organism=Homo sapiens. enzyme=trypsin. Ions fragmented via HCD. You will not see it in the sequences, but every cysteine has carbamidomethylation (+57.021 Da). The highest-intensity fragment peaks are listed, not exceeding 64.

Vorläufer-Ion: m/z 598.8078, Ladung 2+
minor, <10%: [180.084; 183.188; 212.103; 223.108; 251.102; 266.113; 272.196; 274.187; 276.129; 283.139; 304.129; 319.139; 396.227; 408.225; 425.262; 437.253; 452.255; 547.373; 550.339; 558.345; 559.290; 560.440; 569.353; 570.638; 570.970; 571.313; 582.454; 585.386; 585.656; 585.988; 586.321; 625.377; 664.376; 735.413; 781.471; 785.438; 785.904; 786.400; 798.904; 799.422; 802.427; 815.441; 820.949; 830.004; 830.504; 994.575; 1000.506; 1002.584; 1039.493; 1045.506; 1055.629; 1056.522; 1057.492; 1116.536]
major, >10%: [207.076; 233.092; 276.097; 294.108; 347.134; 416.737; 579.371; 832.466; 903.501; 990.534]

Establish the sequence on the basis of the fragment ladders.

Precursor m/z 598.8078 at 2+ works out to 1195.601 Da neutral mass.

Reading from the C-terminal end, the y series starts at water plus a proton (19.018):
y2 274.187: +255.169 = possibly R + V (order not shown)
y3 437.253: +163.066 = Y
y4 550.339: +113.086 = L/I
y5 664.376: +114.037 = N
y6 735.413: +71.037 = A
y7 832.466: +97.053 = P
y8 903.501: +71.035 = A
y9 990.534: +87.033 = S
Spacing between the final y ion and MH+: 206.07 = Y with the terminal +43.01

The b series goes from the N-terminus, and its starting value is a proton (1.007):
b1 207.076: +206.069 = Y with the terminal +43.01
b2 294.108: +87.032 = S

Combined: [+43.0058]-YSAPANLY<255.169>. These steps give only the mass of each gap. Mass does not tell L from I, so L stands for either.

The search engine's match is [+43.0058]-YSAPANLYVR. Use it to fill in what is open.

The gap of 255.169 is VR, calculated 255.170.
Calculated mass 1195.599 Da; observed 1195.601 Da.

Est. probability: 0.99
Fragment ions: y2 at 274.187; y3 at 437.253; y4 at 550.339; y5 at 664.376; y6 at 735.413; y7 at 832.466; y7^2 at 416.737; y8 at 903.501; y8^2 at 452.255; y9 at 990.534; b1 at 207.076; b2 at 294.108; y7-NH3 at 815.441; y7-NH3^2 at 408.225; b2-H2O at 276.097; b3-H2O at 347.134; a2 at 266.113; int. PAN at 283.139; int. PANLY at 559.290